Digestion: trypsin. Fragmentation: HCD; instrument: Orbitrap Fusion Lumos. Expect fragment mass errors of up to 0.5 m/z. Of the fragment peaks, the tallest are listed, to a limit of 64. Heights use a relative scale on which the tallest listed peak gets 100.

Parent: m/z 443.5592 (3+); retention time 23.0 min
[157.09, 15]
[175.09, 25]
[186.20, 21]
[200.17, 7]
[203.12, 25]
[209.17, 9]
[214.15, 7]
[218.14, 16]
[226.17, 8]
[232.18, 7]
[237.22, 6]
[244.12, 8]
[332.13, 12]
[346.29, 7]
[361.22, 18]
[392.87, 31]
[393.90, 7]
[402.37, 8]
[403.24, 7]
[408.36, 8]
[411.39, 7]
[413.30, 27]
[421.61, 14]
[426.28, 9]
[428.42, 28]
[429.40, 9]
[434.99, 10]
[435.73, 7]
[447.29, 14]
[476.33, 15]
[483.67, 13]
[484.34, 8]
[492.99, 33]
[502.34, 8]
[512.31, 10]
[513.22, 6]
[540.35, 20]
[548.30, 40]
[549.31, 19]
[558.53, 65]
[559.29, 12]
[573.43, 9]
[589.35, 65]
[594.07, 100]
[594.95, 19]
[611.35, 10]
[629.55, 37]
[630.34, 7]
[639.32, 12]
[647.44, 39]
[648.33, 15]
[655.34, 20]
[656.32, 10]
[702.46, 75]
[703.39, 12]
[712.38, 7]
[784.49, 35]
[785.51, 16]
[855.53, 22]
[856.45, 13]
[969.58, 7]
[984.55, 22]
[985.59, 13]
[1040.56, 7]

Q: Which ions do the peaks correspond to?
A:
- y2, 218.14
- y3, 346.29
- y4, 447.29
- y5, 548.30
- y6, 647.44
- y7, 784.49
- y7++, 392.87
- y8, 855.53
- y8++, 428.42
- y9, 984.55
- y9++, 492.99
- y10++, 558.53
- y11++, 594.07
- y12++, 629.55
- b3, 214.15
- y2-H2O, 200.17
- a3, 186.20
- y5 13C, 549.31
- y6 13C, 648.33
- y7 13C, 785.51
- y8 13C, 856.45
- y9 13C, 985.59

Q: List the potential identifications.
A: AAAMEAHVTTQAK, very strong, 99%

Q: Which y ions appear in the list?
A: y2, y3, y4, y5, y6, y7, y8, y9, y10, y11 and y12.